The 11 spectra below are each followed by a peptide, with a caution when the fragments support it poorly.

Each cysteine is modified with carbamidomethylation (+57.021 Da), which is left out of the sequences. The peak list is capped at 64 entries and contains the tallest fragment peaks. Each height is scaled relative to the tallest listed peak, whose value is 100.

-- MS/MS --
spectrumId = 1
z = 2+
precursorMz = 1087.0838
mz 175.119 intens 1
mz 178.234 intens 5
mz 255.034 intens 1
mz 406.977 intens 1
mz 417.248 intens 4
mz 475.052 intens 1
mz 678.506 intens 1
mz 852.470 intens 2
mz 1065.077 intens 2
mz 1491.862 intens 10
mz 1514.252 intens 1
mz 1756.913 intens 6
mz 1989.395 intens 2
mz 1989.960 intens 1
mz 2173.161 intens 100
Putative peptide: TAAPEPDAAAPRPVAIIDLER
Estimated probability: 0.60
Competing matches: something else (confidence 0.40)
Annotation:
175.119 → y1
417.248 → y3
852.470 → y16^2
1491.862 → y14
1756.913 → b18
2173.161 → p

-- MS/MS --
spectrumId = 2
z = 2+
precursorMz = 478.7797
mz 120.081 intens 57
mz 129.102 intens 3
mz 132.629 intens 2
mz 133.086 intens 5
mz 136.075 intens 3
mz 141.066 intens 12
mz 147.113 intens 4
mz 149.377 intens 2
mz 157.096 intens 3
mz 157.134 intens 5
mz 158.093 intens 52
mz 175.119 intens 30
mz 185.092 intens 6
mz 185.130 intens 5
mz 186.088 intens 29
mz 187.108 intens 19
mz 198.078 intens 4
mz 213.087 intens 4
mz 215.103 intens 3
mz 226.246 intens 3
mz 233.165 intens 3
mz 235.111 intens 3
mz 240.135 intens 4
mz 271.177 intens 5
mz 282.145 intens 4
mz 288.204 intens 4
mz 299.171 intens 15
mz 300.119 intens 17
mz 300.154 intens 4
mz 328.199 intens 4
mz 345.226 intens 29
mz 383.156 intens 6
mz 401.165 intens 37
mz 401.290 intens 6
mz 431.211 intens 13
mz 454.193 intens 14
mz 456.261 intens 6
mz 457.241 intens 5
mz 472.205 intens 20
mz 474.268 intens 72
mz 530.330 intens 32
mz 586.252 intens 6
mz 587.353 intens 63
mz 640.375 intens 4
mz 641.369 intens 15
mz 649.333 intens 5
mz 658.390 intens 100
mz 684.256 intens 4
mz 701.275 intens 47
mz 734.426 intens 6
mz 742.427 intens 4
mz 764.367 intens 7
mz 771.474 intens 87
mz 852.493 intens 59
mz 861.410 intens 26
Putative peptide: NALQELLR
Estimated probability: 0.99
Formula: C41H73N13O13 | Error: -0.2 ppm
Annotation:
158.093 → a2
175.119 → y1
186.088 → b2
271.177 → a3
282.145 → b3-NH3
288.204 → y2
299.171 → b3
401.290 → y3
530.330 → y4
640.375 → y5-H2O
641.369 → y5-NH3
658.390 → y5
771.474 → y6

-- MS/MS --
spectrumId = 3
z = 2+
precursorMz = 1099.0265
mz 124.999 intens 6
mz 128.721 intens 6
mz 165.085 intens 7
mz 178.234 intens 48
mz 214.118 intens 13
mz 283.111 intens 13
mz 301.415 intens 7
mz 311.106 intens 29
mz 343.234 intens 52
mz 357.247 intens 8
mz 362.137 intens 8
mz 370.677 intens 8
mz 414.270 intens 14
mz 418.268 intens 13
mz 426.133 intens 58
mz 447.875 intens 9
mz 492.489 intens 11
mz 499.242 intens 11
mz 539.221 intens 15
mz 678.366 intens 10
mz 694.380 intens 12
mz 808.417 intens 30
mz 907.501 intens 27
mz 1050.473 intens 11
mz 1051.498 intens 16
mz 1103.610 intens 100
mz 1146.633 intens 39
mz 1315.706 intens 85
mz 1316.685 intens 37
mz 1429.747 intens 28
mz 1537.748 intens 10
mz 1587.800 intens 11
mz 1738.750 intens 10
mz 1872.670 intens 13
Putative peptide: M[Oxidation]YDLASANPDPVVNFEGITK
Estimated probability: 0.99
Formula: C97H149N23O33S | Error: -1.1 ppm
Annotation:
214.118 → internal VN
283.111 → a2
311.106 → b2
343.234 → y3-H2O
362.137 → b3-CH4SO
418.268 → y4
426.133 → b3
539.221 → b4
694.380 → y6
808.417 → y7
907.501 → y8
1103.610 → y10
1315.706 → y12
1429.747 → y13
1587.800 → y15

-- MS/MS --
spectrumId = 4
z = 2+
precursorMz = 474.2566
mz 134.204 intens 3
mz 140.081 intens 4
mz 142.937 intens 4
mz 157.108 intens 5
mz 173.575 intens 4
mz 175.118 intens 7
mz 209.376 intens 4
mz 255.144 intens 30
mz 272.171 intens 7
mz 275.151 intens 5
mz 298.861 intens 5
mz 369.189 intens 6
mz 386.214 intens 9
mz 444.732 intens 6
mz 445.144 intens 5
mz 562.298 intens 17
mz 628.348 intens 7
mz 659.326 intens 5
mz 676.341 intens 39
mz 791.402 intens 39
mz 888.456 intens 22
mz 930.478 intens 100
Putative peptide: RYIENPR
Estimated probability: 0.99
Formula: C41H66N14O12 | Error: +0.2 ppm
Annotation:
157.108 → y1-H2O
175.118 → y1
255.144 → y2-NH3
272.171 → y2
369.189 → y3-NH3
386.214 → y3
562.298 → b4
676.341 → b5
791.402 → y6

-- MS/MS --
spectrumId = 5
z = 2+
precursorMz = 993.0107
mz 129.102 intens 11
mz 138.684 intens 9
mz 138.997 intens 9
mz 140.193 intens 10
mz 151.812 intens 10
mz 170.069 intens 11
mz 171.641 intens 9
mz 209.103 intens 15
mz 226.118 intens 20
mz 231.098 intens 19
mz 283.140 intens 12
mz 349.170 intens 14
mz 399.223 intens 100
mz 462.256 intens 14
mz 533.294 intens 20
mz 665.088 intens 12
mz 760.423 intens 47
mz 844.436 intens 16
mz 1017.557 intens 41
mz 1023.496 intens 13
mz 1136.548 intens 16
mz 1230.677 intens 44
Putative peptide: TEIGPQEGGVGTVGAVAIDSK
Estimated probability: 0.90
Formula: C84H141N23O32 | Error: -2.2 ppm | Species: Trichoplusia ni
Annotation:
129.102 → y1-H2O
226.118 → internal PQ
231.098 → b2
283.140 → internal GPQ
349.170 → y3
399.223 → internal VAID
462.256 → y4
533.294 → y5
760.423 → y8
1017.557 → y11
1230.677 → y14

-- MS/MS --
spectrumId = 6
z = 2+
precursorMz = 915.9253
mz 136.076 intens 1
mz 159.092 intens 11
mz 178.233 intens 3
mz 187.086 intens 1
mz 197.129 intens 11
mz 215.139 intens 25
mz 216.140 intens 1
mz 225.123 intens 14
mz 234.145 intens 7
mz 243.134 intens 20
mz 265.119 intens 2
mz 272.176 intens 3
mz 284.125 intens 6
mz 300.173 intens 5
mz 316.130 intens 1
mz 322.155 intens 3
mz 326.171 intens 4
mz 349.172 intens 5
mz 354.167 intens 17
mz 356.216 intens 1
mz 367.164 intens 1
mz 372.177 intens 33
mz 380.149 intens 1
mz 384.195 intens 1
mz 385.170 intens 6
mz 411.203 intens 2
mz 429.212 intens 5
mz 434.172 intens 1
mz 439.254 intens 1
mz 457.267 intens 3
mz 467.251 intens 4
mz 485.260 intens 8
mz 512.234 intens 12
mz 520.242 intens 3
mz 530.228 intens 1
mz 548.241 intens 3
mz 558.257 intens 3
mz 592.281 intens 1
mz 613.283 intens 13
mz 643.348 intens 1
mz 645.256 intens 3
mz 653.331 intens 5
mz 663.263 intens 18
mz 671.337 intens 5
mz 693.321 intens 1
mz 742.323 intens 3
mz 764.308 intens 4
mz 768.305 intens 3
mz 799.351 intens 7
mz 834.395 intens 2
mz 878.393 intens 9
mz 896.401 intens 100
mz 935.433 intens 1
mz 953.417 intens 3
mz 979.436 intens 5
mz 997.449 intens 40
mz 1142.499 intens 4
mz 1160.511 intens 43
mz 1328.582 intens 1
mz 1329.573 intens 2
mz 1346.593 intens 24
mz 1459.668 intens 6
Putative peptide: EIELWYTPGETYDSK
Estimated probability: 0.99
Formula: C84H119N17O29 | Error: +0.0 ppm | Species: Trichoplusia ni
Annotation:
136.076 → Y immonium
159.092 → W immonium
215.139 → a2
225.123 → b2-H2O
234.145 → y2
243.134 → b2
265.119 → internal YT
272.176 → internal LW-CO
284.125 → internal PGE
300.173 → internal LW
349.172 → y3
354.167 → b3-H2O
356.216 → internal IEL
372.177 → b3
385.170 → internal TPGE
411.203 → internal ELW-H2O
429.212 → internal ELW
457.267 → a4
467.251 → b4-H2O
485.260 → b4
512.234 → y4
613.283 → y5
643.348 → a5
653.331 → b5-H2O
663.263 → internal PGETYD
671.337 → b5
742.323 → y6
799.351 → y7
834.395 → b6
878.393 → y8-H2O
896.401 → y8
979.436 → y9-H2O
997.449 → y9
1142.499 → y10-H2O
1160.511 → y10
1328.582 → y11-H2O
1329.573 → y11-NH3
1346.593 → y11
1459.668 → y12

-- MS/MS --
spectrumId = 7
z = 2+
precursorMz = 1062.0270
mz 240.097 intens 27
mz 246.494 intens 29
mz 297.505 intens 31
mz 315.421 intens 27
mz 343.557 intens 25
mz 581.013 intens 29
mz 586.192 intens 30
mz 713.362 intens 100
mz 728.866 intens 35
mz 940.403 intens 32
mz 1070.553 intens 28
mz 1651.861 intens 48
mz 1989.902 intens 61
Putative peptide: EQVDPGGELQIMLPSQPER
Estimated probability: 0.60
Competing matches: something else (confidence 0.40)
Annotation:
240.097 → b2-H2O
713.362 → y6
1070.553 → y9
1651.861 → y15

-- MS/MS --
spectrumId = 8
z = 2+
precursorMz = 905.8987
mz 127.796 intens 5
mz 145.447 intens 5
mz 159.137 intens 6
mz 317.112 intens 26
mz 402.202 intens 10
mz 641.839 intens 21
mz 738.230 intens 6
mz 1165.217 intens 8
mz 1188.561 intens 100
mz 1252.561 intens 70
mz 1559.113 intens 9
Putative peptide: SDNIEPQATDFSM[Oxidation]PSR
Estimated probability: 0.60
Competing matches: something else (confidence 0.40)
Annotation:
317.112 → b3
1188.561 → y11-CH4SO
1252.561 → y11

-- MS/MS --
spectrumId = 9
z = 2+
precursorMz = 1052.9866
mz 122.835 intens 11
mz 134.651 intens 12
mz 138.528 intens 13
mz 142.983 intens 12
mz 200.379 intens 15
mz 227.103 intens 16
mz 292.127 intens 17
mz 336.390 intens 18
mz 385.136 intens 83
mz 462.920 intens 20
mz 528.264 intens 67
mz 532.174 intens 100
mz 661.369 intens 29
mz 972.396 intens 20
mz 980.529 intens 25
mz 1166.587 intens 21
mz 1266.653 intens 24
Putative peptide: QTDGM[Oxidation]YQVDAPELLHAMIG
Estimated probability: 0.60
Competing matches: something else (confidence 0.40)
Annotation:
227.103 → internal PE
292.127 → internal YQ
385.136 → b4-NH3
528.264 → y5
532.174 → b5-NH3
661.369 → internal PELLHA
980.529 → y9
1166.587 → y11

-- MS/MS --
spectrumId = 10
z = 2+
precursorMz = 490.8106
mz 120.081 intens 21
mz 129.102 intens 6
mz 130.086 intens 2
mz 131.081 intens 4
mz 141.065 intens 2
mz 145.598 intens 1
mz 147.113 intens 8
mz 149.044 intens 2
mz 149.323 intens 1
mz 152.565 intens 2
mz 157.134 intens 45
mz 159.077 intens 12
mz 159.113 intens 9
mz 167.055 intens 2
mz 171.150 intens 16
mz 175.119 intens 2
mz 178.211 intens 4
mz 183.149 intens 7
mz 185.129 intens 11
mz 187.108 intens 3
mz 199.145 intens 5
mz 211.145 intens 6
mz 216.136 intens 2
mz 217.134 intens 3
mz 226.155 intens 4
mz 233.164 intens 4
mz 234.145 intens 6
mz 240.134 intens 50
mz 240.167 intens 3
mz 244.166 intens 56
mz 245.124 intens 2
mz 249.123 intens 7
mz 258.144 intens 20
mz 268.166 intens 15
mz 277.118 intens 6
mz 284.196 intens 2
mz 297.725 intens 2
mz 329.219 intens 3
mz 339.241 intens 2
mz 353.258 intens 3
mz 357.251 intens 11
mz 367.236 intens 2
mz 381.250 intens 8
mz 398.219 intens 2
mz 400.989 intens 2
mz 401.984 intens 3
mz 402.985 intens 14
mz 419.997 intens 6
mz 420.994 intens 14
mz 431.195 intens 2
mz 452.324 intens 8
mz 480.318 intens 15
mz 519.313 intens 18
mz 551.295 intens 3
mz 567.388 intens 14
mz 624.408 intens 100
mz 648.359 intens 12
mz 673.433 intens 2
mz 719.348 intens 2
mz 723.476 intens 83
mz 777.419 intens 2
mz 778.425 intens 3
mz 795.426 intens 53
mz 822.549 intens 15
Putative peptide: ASVVGPILPK
Estimated probability: 0.99
Formula: C46H81N11O12 | Error: +0.0 ppm
Annotation:
129.102 → y1-H2O
130.086 → y1-NH3
131.081 → a2
141.065 → b2-H2O
147.113 → y1
159.077 → b2
159.113 → internal SV-CO
171.150 → internal VV-CO
183.149 → internal PI-CO
187.108 → internal SV
199.145 → internal VV
211.145 → internal PI
226.155 → y2-H2O
240.134 → b3-H2O
244.166 → y2
258.144 → b3
268.166 → internal GPI
284.196 → y5^2
339.241 → y3-H2O
357.251 → y3
367.236 → internal VGPI
381.250 → internal GPIL
452.324 → y4-H2O
567.388 → y5
624.408 → y6
723.476 → y7
822.549 → y8

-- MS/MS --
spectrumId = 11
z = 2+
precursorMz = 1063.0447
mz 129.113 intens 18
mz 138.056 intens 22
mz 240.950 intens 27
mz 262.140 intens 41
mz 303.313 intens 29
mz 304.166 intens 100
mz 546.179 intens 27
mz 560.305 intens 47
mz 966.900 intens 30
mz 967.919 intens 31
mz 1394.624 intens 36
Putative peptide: FGVLTTLNSQDEFLNAIDK
Estimated probability: 0.60
Competing matches: something else (confidence 0.40)
Annotation:
262.140 → y2
304.166 → b3
560.305 → y5

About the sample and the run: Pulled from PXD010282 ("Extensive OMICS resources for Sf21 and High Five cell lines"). Species listed for the study: Spodoptera frugiperda and Trichoplusia ni. The digestion used trypsin. Note that fragments of known charge are reported as if singly charged.